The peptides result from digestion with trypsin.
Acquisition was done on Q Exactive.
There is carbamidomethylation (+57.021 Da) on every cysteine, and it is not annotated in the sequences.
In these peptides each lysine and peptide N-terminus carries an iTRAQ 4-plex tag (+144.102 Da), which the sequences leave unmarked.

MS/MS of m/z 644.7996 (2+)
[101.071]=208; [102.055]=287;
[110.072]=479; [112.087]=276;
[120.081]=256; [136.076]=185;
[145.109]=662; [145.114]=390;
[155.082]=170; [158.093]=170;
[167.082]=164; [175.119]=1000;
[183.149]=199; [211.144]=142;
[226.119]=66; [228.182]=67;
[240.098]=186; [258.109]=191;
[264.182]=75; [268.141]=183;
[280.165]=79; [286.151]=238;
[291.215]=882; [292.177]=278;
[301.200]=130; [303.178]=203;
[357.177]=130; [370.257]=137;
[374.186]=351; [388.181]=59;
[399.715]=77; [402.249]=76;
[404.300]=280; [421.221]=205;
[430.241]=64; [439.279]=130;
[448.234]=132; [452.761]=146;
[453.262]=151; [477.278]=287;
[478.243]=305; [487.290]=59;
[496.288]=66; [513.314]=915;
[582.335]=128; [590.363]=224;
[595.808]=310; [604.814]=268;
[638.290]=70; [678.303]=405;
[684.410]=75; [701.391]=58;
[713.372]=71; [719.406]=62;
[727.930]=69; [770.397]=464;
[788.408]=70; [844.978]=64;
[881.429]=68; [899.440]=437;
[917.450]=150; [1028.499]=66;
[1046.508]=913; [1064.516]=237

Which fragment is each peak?
101.071  Imm-Q
102.055  Imm-E
112.087  Imm-R-NH3
120.081  Imm-F
145.109  whole tag
158.093  y1-NH3
175.119  y1
264.182  a1
286.151  y2-NH3
292.177  b1
303.178  y2
421.221  b2
478.243  b3
496.288  y4-NH3
513.314  y4
582.335  y5-H3PO4
595.808  parent-H3PO4^2
678.303  b5-H3PO4
713.372  y6-H3PO4
770.397  y7-H3PO4
899.440  y8-H3PO4

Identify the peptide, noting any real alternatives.
FEGMS(ph)PLQR, near certain, 99%

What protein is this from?
BolA-like protein 1 (Bola1, Q9D8S9), residues 77 to 85.

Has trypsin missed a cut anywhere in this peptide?
No missed cleavages.

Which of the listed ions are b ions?
b1, b2 and b3.

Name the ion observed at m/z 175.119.
m/z 175.119 is assigned as y1, that is, the last residue (R), charge 1+.